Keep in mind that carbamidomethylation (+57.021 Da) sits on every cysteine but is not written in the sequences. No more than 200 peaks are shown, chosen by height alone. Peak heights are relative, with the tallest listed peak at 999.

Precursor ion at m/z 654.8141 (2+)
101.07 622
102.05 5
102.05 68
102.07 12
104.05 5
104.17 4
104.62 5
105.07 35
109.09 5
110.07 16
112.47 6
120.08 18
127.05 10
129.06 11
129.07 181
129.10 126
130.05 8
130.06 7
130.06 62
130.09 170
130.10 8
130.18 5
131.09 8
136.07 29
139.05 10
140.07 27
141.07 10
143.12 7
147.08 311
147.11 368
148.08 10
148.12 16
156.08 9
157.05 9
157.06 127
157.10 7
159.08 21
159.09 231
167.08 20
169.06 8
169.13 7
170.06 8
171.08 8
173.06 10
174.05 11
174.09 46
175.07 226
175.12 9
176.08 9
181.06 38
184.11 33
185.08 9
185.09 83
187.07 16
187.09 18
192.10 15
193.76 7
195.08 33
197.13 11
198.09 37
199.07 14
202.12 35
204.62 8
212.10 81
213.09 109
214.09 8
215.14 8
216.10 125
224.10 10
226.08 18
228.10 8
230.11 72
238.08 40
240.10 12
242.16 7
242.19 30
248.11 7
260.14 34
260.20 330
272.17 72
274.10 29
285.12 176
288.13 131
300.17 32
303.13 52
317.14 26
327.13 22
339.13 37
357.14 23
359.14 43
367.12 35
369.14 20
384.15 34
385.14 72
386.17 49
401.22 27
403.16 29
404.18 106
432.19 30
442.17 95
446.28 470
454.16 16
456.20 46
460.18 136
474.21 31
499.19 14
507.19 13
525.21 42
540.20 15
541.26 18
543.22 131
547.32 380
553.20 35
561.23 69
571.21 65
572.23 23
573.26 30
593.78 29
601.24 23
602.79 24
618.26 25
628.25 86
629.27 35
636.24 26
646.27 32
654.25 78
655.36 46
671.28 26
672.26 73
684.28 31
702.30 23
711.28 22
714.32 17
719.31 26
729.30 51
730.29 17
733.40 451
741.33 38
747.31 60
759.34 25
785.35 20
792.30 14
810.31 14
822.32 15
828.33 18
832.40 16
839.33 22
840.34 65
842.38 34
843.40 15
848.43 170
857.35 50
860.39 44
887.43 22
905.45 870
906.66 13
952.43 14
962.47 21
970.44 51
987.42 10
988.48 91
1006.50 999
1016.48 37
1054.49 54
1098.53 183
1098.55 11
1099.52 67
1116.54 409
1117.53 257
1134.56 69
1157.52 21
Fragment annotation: y(1) +K 147.11, y(2) +L 260.20, y(3) +W 446.28, y(4) +T 547.32, y(5) +W 733.40, y(6) +D 848.43, y(7) +G 905.45, y(8) +T 1006.50, y(9) +Q 1134.56, b(2) +SS 175.07, b(3) +Q 303.13, b(4) +T 404.18, y(1)-H2O 129.10, y(1)-NH3 130.09, y(2)-H2O 242.19, y(7)-H2O 887.43, y(8)-H2O 988.48, y(9)-H2O 1116.54, y(9)-NH3 1117.53, b(2)-H2O 157.06, b(3)-H2O 285.12, b(4)-H2O 386.17, a(2) 147.08, int TG-H2O 141.07, int TG 159.08, int GD 173.06, int SQ-H2O 198.09, int QT-CO 202.12, int QT-H2O 212.10, int SQ 216.10, int QT 230.11, int WT-CO 260.14, int WL-CO 272.17, int TGD 274.10, int WT 288.13, int WL 300.17, int SQT 317.14, int TWL 401.22, int DWT 403.16, int WTW-H2O 456.20, int TGDW 460.18, int WTW 474.21, imm. Q 101.07, imm. W 159.09, imm. Q+i 102.07, y(1)-NH3+i 131.09, a(2)+i 148.08, y(1)+i 148.12, b(2)+i 176.08
Candidates, best first:
- SSQTGDWTWLK: 0.99
Modifications: none
Matched intensity: 69%
Precursor neutral mass: 1307.614 Da

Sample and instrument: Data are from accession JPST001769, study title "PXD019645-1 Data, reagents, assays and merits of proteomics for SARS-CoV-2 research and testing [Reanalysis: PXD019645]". Digestion of the proteins employed trypsin. The instrument used was Orbitrap Fusion Lumos.